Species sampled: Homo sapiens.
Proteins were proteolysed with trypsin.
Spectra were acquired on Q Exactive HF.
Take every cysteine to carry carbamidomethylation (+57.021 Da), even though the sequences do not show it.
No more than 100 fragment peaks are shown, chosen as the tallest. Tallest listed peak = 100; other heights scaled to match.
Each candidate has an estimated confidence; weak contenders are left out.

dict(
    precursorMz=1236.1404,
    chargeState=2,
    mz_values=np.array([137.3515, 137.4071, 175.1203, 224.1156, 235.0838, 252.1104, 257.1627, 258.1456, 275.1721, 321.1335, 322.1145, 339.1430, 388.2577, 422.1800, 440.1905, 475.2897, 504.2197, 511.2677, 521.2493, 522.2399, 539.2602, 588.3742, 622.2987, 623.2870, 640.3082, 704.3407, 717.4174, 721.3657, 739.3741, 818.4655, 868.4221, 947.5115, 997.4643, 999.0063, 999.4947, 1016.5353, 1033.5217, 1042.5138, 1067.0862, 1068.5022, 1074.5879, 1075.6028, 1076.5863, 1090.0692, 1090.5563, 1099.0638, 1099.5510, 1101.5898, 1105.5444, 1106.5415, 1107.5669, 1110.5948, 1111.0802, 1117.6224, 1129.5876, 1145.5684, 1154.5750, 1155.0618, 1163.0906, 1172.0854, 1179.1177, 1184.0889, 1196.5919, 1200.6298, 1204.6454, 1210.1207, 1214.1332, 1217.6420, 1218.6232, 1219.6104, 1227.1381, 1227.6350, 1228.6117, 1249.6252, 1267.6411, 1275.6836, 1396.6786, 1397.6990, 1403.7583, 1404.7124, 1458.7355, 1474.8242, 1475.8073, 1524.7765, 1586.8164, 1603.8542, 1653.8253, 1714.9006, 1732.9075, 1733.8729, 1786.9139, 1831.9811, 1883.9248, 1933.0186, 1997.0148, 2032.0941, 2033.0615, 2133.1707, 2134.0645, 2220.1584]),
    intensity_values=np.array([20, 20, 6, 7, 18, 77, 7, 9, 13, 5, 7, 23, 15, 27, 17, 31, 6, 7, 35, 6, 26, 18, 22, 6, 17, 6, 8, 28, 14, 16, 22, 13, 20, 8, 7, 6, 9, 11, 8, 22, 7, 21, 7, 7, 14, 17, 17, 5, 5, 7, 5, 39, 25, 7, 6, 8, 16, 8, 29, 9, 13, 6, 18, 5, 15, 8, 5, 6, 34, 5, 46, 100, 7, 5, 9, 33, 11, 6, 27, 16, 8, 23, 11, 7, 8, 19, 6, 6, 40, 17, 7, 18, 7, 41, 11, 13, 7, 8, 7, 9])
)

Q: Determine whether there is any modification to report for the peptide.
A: Negative.

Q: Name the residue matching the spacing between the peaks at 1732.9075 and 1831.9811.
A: The observed gap, 99.0736, agrees with the residue mass of valine (V), 99.0684.

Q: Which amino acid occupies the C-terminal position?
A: K (lysine).

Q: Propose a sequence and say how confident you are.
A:
* NHSTVTVEEAKAEKETELSLQK (99%)

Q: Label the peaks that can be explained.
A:
a2 224.1156
b2-NH3 235.0838
b2 252.1104
y2-H2O 257.1627
y2-NH3 258.1456
y2 275.1721
b3-H2O 321.1335
b3-NH3 322.1145
b3 339.1430
y3 388.2577
b4-H2O 422.1800
b4 440.1905
y4 475.2897
a5 511.2677
b5-H2O 521.2493
b5-NH3 522.2399
b5 539.2602
y5 588.3742
b6-H2O 622.2987
b6-NH3 623.2870
b6 640.3082
y6 717.4174
b7-H2O 721.3657
b7 739.3741
y7 818.4655
b8 868.4221
y8 947.5115
b9 997.4643
b18(2+) 999.0063
y18(2+) 1016.5353
b19-H2O(2+) 1033.5217
b19(2+) 1042.5138
y19(2+) 1067.0862
b10 1068.5022
y9 1075.6028
b20-H2O(2+) 1090.0692
b20-NH3(2+) 1090.5563
b20(2+) 1099.0638
y20-H2O(2+) 1101.5898
y20(2+) 1110.5948
b21-NH3(2+) 1154.5750
b21(2+) 1163.0906
y21(2+) 1179.1177
b11 1196.5919
y10 1204.6454
precursor-H2O(2+) 1227.1381
precursor-NH3(2+) 1227.6350
b12-H2O 1249.6252
b12 1267.6411
y11 1275.6836
b13 1396.6786
y13 1474.8242
b14 1524.7765
y14-NH3 1586.8164
y14 1603.8542
b15 1653.8253
y15-H2O 1714.9006
y15 1732.9075
y16 1831.9811
b17 1883.9248
y17 1933.0186
b18 1997.0148
y18 2032.0941
y19 2133.1707
y20 2220.1584